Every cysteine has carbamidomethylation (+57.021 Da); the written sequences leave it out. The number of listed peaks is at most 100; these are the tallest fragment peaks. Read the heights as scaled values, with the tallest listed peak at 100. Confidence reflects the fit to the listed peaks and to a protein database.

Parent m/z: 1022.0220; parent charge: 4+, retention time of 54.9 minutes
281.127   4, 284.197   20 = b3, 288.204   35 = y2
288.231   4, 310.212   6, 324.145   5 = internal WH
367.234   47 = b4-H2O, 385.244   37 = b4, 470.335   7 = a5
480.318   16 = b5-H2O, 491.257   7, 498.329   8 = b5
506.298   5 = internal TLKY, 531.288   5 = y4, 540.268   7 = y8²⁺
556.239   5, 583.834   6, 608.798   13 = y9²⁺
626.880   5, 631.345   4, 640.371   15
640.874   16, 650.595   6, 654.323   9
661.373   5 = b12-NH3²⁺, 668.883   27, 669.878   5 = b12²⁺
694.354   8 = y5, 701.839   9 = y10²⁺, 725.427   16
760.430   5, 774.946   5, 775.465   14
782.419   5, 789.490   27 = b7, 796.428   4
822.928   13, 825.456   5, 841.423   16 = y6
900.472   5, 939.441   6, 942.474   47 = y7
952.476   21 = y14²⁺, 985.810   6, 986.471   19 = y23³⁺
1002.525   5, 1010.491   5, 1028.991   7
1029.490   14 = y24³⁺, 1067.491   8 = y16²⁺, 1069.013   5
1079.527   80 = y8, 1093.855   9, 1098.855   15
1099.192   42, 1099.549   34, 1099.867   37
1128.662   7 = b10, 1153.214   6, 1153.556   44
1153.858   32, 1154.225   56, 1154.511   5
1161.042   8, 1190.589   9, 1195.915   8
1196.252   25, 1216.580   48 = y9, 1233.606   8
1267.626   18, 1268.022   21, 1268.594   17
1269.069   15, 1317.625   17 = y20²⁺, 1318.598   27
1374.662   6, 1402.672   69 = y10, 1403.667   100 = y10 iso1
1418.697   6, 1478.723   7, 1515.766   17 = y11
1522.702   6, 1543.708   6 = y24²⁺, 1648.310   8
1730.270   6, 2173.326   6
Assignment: GILTLKYPIEH[+15.9949]GIVTNWDDMEKIWHHTFYNELR
Confidence: 0.80

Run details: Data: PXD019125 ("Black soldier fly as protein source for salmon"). Taxonomy: Salmo salar. The study tested how diets with graded levels of black soldier fly larvae meal or paste, replacing part of the protein of a fishmeal and plant protein control diet, affect gut health, immune response and the skin mucus proteome of pre-smolt Atlantic salmon. Seven diets (two controls, three larvae meal levels, two larvae paste levels) were fed to triplicate tanks for seven weeks, and skin mucus from three fish per diet was analysed by label-free proteomics. Protein digestion was performed with trypsin. Acquisition details: instrument Q Exactive, fragmentation HCD.